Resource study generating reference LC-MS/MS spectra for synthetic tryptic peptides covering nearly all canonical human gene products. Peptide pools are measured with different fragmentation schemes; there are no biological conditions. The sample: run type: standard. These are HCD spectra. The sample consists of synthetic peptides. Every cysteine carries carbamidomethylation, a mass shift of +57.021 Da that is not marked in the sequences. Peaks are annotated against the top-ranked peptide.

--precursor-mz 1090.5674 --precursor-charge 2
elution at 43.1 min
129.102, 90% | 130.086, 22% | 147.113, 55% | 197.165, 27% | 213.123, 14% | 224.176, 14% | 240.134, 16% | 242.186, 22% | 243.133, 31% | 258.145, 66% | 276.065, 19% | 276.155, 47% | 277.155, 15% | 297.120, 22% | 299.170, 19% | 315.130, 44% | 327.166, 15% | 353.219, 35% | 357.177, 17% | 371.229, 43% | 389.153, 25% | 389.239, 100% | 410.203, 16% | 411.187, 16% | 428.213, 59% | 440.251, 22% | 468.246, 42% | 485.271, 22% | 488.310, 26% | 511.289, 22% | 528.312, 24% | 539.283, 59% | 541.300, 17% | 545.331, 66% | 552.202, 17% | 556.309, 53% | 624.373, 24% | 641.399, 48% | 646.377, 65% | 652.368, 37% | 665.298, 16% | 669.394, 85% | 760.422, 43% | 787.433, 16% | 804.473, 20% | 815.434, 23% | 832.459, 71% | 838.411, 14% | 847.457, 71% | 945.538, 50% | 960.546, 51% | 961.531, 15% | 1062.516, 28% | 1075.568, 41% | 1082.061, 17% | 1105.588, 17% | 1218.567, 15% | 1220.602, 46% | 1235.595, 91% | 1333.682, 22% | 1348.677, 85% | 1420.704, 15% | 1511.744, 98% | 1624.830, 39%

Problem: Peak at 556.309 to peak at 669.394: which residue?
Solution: For a gap of 113.085, the match is leucine or isoleucine (L/I), with residue mass 113.084.

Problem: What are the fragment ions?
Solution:
389.24 y3
1511.74 y13
1235.60 y11
129.10 y1-H2O
1348.68 y12
669.39 b6
832.46 b7
847.46 y8
545.33 y5
258.15 y2-H2O
646.38 y6
428.21 internal LENA
539.28 b5-NH3
147.11 y1
556.31 b5
960.55 y9
945.54 b8
641.40 a6
276.16 y2
1220.60 b10
315.13 internal ENA
371.23 b3
760.42 y7
468.25 b4-NH3
1075.57 y10
1624.83 y14
652.37 b6-NH3
353.22 b3-H2O
243.13 internal LE
488.31 y4
389.15 internal LCD
528.31 a5
815.43 b7-NH3
297.12 internal ENA-H2O
485.27 b4
1333.68 b11
130.09 y1-NH3
242.19 b2
276.07 internal CD
299.17 internal NAL
1082.06 parent-NH3++
357.18 internal LEN
1420.70 b12
1218.57 y11-NH3
277.16 internal LY
224.18 b2-H2O
838.41 b15-NH3++

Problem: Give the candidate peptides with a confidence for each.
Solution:
  KLENALYLCDLSNTGVLEK (prob. 99%)

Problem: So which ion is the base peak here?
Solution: Identity of m/z 389.239: y3 - the last 3 residues (LEK), charge 1+.

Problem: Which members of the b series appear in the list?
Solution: b2, b3, b4, b5, b6, b7, b8, b10, b11 and b12.

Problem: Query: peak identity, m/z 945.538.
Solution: m/z 945.538 is due to b8, that is, the first 8 residues (KLENALYL), charge 1+.

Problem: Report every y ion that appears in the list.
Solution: y1, y2, y3, y4, y5, y6, y7, y8, y9, y10, y11, y12, y13 and y14.